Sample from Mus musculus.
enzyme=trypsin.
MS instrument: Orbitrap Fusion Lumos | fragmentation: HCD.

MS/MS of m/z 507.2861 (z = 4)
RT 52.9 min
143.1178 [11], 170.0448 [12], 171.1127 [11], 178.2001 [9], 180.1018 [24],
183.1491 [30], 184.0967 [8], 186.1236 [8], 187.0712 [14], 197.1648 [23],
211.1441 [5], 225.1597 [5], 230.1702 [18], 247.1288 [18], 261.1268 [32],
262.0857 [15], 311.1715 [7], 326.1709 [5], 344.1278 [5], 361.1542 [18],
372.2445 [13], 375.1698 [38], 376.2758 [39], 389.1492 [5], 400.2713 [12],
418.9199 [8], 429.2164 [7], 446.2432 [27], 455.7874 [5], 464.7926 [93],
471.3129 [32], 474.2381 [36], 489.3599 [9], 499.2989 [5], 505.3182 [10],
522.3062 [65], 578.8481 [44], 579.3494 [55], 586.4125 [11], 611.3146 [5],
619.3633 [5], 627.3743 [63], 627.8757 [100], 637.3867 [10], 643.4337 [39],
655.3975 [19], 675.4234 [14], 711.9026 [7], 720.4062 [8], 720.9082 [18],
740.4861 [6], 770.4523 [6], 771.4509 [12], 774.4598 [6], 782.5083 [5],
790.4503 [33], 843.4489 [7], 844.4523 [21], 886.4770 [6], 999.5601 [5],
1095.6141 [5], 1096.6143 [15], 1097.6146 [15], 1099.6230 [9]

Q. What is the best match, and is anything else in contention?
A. IM[Oxidation]NVIGEPIDERGPIK[TMT6plex] - firm

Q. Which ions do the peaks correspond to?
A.
464.7926: y6++
522.3062: y7++
627.3743: y9++
579.3494: y8++ isotope
578.8481: y8++
376.2758: y1+
643.4337: y4+
375.1698: b3+
474.2381: b4+
261.1268: b2+
183.1491: internal-PI-CO
446.2432: a4+
361.1542: internal-M[Oxidation]NV
230.1702: whole tag
262.0857: internal-M[Oxidation]N
187.0712: internal-GE
400.2713: y5++
586.4125: y3+
171.1127: internal-IG
143.1178: internal-IG-CO
489.3599: y2+
720.4062: y11++
311.1715: b3-CH4SO+
326.1709: internal-PID
611.3146: internal-PIDER
455.7874: y6-H2O++
782.5083: y5-NH3+
211.1441: internal-PI

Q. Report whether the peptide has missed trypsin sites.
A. Missed sites: 1, after R12.